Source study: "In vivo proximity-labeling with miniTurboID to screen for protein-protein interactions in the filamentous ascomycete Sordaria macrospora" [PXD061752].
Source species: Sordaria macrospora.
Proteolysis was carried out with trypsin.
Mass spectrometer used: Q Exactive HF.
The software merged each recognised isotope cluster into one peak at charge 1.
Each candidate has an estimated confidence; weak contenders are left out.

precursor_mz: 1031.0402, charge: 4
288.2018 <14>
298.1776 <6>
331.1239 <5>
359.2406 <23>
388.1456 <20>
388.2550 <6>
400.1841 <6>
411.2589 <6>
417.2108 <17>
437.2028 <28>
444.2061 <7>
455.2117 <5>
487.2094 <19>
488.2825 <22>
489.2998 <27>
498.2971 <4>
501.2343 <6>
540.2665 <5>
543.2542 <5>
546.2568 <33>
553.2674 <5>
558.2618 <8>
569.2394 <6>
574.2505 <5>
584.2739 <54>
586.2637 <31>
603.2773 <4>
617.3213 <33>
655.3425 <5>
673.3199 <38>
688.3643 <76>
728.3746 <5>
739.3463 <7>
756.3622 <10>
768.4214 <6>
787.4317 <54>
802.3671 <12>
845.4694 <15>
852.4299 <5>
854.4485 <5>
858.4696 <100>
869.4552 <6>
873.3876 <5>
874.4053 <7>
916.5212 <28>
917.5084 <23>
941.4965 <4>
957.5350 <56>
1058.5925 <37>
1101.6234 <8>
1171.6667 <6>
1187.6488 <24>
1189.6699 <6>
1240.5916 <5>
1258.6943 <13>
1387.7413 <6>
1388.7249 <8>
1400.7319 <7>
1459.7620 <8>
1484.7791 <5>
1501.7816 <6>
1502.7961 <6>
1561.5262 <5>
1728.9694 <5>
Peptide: AWDNVGLLQENIAVSGQDVSPTVLLTNDLTVAVAEEAIR (fairly high)
Calculated mass: 4120.1328 Da
Error: -0.3 ppm
Explained intensity: 55%
Cleavages seen: 16 of 38
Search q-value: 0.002
From protein: Uncharacterized protein (SMACR_06411, A0A8S8ZEP7)
Protein positions: 79-117
Fragment assignments:
* 288.2018 = y2+
* 298.1776 = internal PTV
* 331.1239 = internal TND
* 359.2406 = y3+
* 388.1456 = internal SGQD
* 400.1841 = internal GQDV
* 411.2589 = internal PTVL
* 444.2061 = internal LTND
* 488.2825 = y4+
* 569.2394 = b5-NH3+
* 586.2637 = b5+
* 617.3213 = y5+
* 688.3643 = y6+
* 728.3746 = a7+
* 739.3463 = b7-NH3+
* 756.3622 = b7+
* 787.4317 = y7+
* 852.4299 = b8-NH3+
* 858.4696 = y8+
* 869.4552 = b8+
* 957.5350 = y9+
* 1058.5925 = y10+
* 1171.6667 = y11+
* 1240.5916 = b11+
* 1400.7319 = y13+
* 1484.7791 = y14-NH3+
* 1501.7816 = y14+
* 1502.7961 = y14+ isotope